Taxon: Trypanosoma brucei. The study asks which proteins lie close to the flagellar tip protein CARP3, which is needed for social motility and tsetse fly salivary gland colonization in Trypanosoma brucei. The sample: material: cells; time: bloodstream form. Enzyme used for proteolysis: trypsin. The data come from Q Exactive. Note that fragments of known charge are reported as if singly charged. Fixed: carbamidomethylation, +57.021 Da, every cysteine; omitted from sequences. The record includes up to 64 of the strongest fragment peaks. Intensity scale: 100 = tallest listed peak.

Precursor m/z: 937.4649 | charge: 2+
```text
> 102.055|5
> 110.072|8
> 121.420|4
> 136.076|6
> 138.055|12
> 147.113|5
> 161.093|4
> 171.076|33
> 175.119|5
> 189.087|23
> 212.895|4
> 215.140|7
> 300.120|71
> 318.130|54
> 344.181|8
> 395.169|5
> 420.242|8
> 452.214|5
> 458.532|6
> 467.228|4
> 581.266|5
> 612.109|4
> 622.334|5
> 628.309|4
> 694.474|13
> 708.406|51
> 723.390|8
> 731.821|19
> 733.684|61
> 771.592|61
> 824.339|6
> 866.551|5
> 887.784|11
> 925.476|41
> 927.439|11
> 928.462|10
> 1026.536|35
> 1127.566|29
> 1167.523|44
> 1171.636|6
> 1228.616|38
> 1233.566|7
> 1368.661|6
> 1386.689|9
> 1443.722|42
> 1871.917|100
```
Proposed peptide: STELGGTTTTTTTTTTATK (0.99)
Mass error: -0.6 ppm | Backbone bonds with an ion: 12 of 18 | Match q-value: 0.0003 | Stretches of unproven order: S1-T2, G6-T7, T16-T18
Peak assignments:
```text
> 102.055|5 [E immonium]
> 110.072|8 [none]
> 121.420|4 [none]
> 136.076|6 [none]
> 138.055|12 [none]
> 147.113|5 [y1+]
> 161.093|4 [a2+]
> 171.076|33 [b2-H2O+]
> 175.119|5 [none]
> 189.087|23 [b2+]
> 212.895|4 [none]
> 215.140|7 [none]
> 300.120|71 [b3-H2O+]
> 318.130|54 [b3+]
> 344.181|8 [internal-TEL]
> 395.169|5 [none]
> 420.242|8 [y4+]
> 452.214|5 [none]
> 458.532|6 [none]
> 467.228|4 [none]
> 581.266|5 [none]
> 612.109|4 [none]
> 622.334|5 [y6+]
> 628.309|4 [none]
> 694.474|13 [none]
> 708.406|51 [none]
> 723.390|8 [y7+]
> 731.821|19 [none]
> 733.684|61 [none]
> 771.592|61 [none]
> 824.339|6 [none]
> 866.551|5 [none]
> 887.784|11 [none]
> 925.476|41 [y9+]
> 927.439|11 [none]
> 928.462|10 [p-H2O++]
> 1026.536|35 [y10+]
> 1127.566|29 [y11+]
> 1167.523|44 [none]
> 1171.636|6 [none]
> 1228.616|38 [y12+]
> 1233.566|7 [none]
> 1368.661|6 [y14-H2O+]
> 1386.689|9 [y14+]
> 1443.722|42 [y15+]
> 1871.917|100 [none]
```